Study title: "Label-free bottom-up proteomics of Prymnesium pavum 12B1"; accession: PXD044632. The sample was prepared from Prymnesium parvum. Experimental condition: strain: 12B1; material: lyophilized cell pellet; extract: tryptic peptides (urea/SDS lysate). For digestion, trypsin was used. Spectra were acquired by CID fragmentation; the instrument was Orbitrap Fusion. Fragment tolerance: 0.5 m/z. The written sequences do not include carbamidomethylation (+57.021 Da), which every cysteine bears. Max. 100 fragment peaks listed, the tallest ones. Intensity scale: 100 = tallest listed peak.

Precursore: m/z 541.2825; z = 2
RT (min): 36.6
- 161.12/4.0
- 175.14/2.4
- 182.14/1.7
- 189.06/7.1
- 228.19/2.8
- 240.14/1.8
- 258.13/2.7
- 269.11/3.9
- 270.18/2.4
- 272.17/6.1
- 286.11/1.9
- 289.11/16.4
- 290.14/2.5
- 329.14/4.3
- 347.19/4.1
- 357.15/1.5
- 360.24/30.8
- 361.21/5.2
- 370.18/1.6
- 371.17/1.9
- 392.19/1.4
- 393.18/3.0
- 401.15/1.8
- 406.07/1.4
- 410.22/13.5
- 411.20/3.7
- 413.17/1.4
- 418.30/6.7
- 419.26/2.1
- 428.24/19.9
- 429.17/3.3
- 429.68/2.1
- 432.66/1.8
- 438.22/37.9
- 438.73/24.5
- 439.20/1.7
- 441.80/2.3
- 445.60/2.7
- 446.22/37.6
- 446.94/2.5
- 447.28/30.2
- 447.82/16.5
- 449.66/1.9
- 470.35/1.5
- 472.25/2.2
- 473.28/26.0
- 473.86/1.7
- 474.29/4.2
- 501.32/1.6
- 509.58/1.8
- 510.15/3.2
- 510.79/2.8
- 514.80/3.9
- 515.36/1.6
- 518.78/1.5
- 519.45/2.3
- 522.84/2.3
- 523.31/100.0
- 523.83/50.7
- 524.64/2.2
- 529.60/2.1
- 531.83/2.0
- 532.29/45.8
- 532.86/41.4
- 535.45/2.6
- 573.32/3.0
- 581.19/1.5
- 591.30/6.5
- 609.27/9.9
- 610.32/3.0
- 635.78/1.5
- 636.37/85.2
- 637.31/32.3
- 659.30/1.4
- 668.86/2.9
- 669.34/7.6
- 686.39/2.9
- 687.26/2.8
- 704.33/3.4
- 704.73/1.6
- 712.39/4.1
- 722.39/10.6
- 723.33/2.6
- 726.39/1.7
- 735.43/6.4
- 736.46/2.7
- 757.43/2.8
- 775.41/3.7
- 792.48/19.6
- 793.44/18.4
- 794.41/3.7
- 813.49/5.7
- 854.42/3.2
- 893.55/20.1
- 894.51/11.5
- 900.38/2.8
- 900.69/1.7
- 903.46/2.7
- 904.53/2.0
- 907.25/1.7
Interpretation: TSTGVYIANR (near certain)
PTMs: none
Molecular formula: C46H76N14O16
Calculated mass: 1080.5564 Da
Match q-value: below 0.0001
Protein match: Proteasome subunit beta (AB1Y20_019034, A0AB34JTU4)
Residues the ladder does not order: T1-S2
Identified fragments: a2 at 161.12 | y1 at 175.14 | b2 at 189.06 | y2 at 289.11 | b4-H2O at 329.14 | b4 at 347.19 | y3 at 360.24 | y3 isotope at 361.21 | b5-H2O at 428.24 | b5-H2O isotope at 429.17 | b5 at 446.22 | y4 at 473.28 | parent-H2O++ at 532.29 | b6-H2O at 591.30 | b6 at 609.27 | b6 isotope at 610.32 | y5 at 636.37 | y5 isotope at 637.31 | b7-H2O at 704.33 | b7 at 722.39 | b7 isotope at 723.33 | y6 at 735.43 | y6 isotope at 736.46 | y7 at 792.48 | b8 at 793.44 | b8 isotope at 794.41 | y8 at 893.55 | y8 isotope at 894.51